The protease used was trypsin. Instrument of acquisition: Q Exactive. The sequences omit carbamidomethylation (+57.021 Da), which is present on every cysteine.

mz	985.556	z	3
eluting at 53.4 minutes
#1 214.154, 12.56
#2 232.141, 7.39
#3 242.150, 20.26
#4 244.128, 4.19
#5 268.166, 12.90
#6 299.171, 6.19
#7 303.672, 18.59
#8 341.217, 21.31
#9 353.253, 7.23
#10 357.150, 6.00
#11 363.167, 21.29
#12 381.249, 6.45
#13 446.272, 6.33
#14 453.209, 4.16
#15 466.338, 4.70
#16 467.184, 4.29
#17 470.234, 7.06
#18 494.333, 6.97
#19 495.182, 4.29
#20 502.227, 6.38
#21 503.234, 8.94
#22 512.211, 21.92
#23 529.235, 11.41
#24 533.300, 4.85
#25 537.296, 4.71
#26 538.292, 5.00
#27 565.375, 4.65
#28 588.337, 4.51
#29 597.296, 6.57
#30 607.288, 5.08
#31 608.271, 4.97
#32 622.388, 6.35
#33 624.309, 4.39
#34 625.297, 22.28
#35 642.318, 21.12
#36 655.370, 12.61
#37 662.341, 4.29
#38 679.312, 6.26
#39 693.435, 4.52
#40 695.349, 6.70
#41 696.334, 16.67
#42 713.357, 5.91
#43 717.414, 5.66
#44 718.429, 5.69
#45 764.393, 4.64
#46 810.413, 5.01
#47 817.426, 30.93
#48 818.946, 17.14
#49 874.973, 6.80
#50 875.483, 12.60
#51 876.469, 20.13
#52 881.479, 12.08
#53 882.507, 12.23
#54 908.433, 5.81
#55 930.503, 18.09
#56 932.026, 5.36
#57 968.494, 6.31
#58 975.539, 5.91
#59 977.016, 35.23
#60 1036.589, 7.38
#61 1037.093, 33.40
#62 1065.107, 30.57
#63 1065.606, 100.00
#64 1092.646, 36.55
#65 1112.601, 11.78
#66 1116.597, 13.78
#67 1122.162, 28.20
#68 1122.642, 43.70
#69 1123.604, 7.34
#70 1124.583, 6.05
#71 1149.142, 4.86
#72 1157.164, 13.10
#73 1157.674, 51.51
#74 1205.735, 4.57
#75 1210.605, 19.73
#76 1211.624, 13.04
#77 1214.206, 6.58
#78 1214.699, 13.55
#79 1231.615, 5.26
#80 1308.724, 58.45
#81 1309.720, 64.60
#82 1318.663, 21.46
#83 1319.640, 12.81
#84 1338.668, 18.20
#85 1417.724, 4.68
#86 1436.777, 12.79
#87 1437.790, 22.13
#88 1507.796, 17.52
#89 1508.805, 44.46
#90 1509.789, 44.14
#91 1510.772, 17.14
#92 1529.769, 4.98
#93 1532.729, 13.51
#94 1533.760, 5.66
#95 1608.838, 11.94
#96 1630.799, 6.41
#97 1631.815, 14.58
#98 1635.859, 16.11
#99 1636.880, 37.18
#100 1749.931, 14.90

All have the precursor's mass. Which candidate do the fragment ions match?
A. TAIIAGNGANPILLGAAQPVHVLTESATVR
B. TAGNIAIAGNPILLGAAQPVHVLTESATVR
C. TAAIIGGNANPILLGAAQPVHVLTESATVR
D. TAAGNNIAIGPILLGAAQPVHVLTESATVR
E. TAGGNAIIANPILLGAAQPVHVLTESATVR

Selected: D, TAAGNNIAIGPILLGAAQPVHVLTESATVR. b and y ions matched in the spectrum: 12 for A, 13 for B, 13 for C, 18 for D and 12 for E.

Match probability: 99%
Assignments:
b3 244.13
internal-IGP 268.17
internal-NIA 299.17
internal-AGNN 357.15
internal-IGPI 381.25
y4 446.27
internal-PILLG 494.33
b6-NH3 512.21
b6 529.24
y5 533.30
b7-H2O 624.31
b7-NH3 625.30
b7 642.32
y6 662.34
b8-H2O 695.35
b8-NH3 696.33
b8 713.36
y17 2+ 874.97
y8 876.47
y9 975.54
y20 2+ 1036.59
y21 2+ 1065.11
y10 1112.60
y23 2+ 1157.16
y12 1308.72
y12 isotope 1309.72
y13 1436.78
y13 isotope 1437.79
y14 1507.80
y16 1635.86
Probably mixed in: QLVVDVSDSVLPVSDLMR/2 at m/z 986.52, with b2 242.15, b3 341.22, y8 930.50, y10 1116.60, y12 1318.66, y13 1417.72, y15 1631.82